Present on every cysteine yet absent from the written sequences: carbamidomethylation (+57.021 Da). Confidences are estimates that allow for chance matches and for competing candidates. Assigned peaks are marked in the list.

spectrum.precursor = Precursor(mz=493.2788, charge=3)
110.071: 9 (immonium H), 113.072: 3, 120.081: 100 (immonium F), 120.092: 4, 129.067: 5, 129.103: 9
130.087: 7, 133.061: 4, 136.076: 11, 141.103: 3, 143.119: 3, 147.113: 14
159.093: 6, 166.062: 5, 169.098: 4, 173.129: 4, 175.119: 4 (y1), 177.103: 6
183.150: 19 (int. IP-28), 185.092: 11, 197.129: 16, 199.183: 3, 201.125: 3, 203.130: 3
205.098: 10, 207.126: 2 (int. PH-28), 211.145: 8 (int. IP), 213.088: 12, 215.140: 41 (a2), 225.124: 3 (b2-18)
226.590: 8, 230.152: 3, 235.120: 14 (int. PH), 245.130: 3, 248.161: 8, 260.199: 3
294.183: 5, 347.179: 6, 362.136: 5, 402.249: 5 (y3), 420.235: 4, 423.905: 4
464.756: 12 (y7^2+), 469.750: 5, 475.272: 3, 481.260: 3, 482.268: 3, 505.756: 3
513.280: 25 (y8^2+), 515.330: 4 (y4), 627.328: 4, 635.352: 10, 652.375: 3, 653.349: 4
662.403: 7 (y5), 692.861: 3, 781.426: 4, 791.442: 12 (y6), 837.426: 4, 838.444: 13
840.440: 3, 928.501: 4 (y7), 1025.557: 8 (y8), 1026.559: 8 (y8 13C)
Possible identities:
1. EIPLPHEFILNR 99%
Precursor error: +3.8 ppm
Bond coverage: 7 of 11
Neutral mass: 1476.815 Da

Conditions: Sample from Arabidopsis thaliana. Thylakoid proteins reduced (TCEP), alkylated (iodoacetamide), trypsin in-solution digest, C18 desalting; nano-LC (Ultimate 3000, PepMap C18) on Orbitrap Exploris 240 with a long acetonitrile gradient; 15N metabolic labelling for turnover. For digestion, trypsin was used. Tandem mass spectra were obtained on Orbitrap Exploris 240 by means of HCD fragmentation.